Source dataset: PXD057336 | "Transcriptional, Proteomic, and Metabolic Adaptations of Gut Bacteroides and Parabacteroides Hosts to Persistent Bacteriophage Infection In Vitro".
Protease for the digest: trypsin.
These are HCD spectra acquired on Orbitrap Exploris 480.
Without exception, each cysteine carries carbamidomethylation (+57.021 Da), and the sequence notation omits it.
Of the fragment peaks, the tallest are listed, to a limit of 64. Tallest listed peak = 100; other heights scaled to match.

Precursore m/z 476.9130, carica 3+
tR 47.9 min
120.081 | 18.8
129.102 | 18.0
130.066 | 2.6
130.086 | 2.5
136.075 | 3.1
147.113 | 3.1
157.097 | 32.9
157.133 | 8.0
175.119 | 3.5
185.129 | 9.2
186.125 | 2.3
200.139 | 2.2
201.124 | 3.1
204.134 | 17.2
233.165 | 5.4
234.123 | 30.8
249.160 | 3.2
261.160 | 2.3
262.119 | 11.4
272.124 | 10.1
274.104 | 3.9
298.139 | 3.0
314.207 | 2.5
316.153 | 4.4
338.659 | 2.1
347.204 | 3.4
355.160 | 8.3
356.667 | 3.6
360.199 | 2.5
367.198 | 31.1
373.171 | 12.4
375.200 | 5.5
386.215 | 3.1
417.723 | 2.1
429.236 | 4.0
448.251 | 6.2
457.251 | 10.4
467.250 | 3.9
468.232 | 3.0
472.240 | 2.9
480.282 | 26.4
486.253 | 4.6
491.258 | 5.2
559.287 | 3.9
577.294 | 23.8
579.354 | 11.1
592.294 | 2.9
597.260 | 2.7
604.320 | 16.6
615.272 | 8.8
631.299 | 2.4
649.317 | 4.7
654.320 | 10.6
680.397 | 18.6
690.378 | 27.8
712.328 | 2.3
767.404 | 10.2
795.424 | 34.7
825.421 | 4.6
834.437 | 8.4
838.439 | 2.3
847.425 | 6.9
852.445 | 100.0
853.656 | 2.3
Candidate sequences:
- EAREEPLFANPR (90%)
Elemental formula: C62H97N19O20
Mass error: +1.0 ppm
Cleavages seen: 6 of 11
Observed mass: 1427.717 Da
Order not shown by the fragments: E1-E5, N10-P11
Assigned peaks: 175.12 y1, 386.22 y3, 457.25 y4, 604.32 y5, 615.27 b5, 712.33 b6, 356.67 b6^2, 597.26 b5-H2O, 120.08 imm(F)
Further peaks fit a co-eluting peptide: VGDTVLYGK, charge 2, m/z 476.26; its peaks: 147.11 y1, 157.10 b2, 204.13 y2, 272.12 b3, 367.20 y3, 373.17 b4, 472.24 b5, 480.28 y4, 579.35 y5, 680.40 y6, 795.42 y7, 852.45 y8